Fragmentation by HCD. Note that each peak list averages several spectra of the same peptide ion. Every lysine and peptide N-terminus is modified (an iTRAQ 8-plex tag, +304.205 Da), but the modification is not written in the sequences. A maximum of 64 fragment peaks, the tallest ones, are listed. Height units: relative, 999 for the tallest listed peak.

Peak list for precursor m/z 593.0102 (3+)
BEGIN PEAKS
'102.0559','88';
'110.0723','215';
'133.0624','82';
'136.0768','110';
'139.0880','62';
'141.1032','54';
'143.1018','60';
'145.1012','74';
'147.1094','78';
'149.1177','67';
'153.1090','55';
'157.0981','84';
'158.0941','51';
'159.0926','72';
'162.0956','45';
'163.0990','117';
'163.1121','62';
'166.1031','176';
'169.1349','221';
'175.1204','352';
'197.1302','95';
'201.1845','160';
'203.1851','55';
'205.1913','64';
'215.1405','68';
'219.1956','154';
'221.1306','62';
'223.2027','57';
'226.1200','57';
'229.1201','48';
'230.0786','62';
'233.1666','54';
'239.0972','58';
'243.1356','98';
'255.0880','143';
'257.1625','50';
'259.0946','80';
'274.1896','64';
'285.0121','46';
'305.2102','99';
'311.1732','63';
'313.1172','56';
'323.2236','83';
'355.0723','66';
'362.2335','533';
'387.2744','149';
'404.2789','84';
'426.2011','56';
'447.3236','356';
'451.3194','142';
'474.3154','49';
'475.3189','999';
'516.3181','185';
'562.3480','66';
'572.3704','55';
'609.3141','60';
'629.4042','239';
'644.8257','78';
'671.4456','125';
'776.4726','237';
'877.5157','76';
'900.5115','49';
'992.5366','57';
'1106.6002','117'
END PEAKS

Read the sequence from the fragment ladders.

The precursor ion at m/z 593.0102 carries charge 3+, so its neutral mass is 1776.009 Da.

Beginning at water plus a proton (19.018), read the y ions from the C-terminus:
y1 175.1204: +156.1026 = R
y2 274.1896: +99.0692 = V
y3 387.2744: +113.0848 = L/I
y4 516.3181: +129.0437 = E
y5 629.4042: +113.0861 = L/I
y6 776.4726: +147.0684 = F
y7 877.5157: +101.0431 = T
y8 992.5366: +115.0209 = D
Subtract the last y ion from the whole peptide (MH+): 784.48 = residues not identified by this step

b-ion ladder, read starting at the N-terminus, from a single proton (1.007):
b1 362.2335: +361.2262 = G with the terminal +304.21
b2 475.3189: +113.0854 = L/I
b3 572.3704: +97.0515 = P
b4 671.4456: +99.0752 = V
b6 900.5115: +229.0659 = a gap that could be D + N

Between the cleavages of b 671.4456 and y 992.5366, by the precursor mass: 114.04 = N

The peptide matched here is GLPVNDTFIELVR; its mass is calculated as 1776.009 Da. Note that the steps do not separate L from I.

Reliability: secure
Fragment matches:
475.3189: b2
362.2335: b1
447.3236: a2
175.1204: y1
629.4042: y5
776.4726: y6
169.1349: int PV-CO
516.3181: y4
387.2744: y3
671.4456: b4
1106.6002: y9
305.2102: whole tag
243.1356: int IE
197.1302: int PV
102.0559: imm E
877.5157: y7
215.1405: int IE-CO
274.1896: y2
311.1732: int PVN
230.0786: int ND
992.5366: y8
426.2011: int PVND
572.3704: b3
158.0941: y1-NH3
257.1625: y2-NH3
900.5115: b6